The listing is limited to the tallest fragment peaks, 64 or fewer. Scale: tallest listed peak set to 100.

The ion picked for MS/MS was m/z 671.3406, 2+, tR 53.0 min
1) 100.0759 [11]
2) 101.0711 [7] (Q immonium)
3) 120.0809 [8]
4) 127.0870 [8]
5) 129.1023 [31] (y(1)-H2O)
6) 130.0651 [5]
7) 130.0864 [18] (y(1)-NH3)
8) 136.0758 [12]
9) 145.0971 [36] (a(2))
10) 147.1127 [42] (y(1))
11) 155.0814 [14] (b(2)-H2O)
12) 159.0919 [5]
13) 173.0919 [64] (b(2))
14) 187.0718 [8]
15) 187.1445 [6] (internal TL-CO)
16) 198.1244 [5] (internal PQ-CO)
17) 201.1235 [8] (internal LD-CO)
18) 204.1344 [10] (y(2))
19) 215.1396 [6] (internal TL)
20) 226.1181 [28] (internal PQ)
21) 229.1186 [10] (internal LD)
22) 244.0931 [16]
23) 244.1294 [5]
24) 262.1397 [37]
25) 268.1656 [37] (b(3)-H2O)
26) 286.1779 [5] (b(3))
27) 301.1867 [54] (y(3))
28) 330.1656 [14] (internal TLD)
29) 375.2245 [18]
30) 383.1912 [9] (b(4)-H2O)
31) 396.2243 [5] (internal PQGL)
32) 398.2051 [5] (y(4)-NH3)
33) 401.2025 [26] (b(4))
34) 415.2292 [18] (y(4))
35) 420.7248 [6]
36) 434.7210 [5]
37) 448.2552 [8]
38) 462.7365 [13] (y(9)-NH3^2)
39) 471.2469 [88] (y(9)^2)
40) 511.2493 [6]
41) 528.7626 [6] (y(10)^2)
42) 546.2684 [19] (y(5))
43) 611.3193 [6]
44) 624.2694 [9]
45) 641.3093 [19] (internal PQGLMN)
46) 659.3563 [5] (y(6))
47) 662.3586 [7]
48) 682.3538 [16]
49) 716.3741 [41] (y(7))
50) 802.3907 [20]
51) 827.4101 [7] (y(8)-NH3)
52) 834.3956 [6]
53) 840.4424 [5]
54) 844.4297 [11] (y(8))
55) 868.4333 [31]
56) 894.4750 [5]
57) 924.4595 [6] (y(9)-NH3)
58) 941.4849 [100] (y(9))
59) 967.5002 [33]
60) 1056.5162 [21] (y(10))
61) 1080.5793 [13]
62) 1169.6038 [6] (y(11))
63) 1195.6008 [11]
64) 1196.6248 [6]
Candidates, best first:
  ATLDPQGLMNPGK (high, 90%)
Mods: none
Calculated monoisotopic mass: 1340.6758 Da
Error: -6.8 ppm
Cleavages seen: 11 of 12
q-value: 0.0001
Organism: Bos taurus
Precursor neutral mass: 1340.667 Da
Order not fixed by the main ion series: A1-T2

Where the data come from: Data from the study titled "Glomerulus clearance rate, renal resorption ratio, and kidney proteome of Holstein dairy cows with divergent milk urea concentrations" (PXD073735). Sample source (organism): Bos taurus. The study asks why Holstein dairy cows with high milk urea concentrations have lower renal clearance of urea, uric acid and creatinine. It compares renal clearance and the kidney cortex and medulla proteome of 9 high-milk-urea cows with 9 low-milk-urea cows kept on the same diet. Experimental condition: strain: German Holstein; material: kidney cortex and medulla; medium: total mixed ration, 15% crude protein. The peptides result from digestion with trypsin. Recorded on Q Exactive HF.